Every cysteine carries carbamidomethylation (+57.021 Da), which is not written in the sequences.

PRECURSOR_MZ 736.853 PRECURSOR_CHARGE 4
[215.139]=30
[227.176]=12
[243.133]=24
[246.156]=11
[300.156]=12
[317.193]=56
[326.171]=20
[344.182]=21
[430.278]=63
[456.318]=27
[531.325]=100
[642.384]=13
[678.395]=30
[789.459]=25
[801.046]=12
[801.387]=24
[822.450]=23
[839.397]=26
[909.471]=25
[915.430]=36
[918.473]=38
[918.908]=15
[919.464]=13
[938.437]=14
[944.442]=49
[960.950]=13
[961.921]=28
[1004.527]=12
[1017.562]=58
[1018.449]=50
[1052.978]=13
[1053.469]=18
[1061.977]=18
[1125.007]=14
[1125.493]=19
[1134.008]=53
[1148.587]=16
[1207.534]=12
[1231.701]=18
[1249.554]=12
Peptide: LSLDDERFPWRFDNEDSSGFTIAAR
Match probability: 99%
Intensity explained: 66%
Protein match: Uncharacterized protein (Esi_0097_0002, D7G995)
Position in protein: 81-105
Organism: Ectocarpus siliculosus
Residues whose order the peaks leave open: L3-D5, E6-D13, N14-E15, S18-G19, A24-R25
Fragment annotation: 215.139 (int(TI)); 246.156 (y2); 317.193 (y3); 430.278 (y4); 531.325 (y5); 678.395 (y6); 801.046 (y20^3); 801.387 (y20^3 isotope); 822.450 (y8); 839.397 (b13^2); 909.471 (y9); 915.430 (y23^3); 944.442 (y24^3); 960.950 (b15^2); 1018.449 (b16^2); 1052.978 (b17-18^2); 1053.469 (b17-17^2); 1061.977 (b17^2); 1125.007 (b19-18^2); 1125.493 (b19-17^2); 1134.008 (b19^2); 1207.534 (b20^2); 1249.554 (b21-17^2)
Probable second peptide in the scan: LETIVEFADPIVK (2+), giving 243.133 (b2); 344.182 (b3); 456.318 (y4); 642.384 (y6); 1017.562 (y9); 1231.701 (y11)

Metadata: Organism(s): Ectocarpus siliculosus. Sample details: strain: Ec32; material: histones from isolated nuclei; extract: acid-extracted histones, SDS-PAGE gel band, protease digest. Enzyme used for proteolysis: trypsin. Which instrument and fragmentation? Q Exactive HF-X and HCD.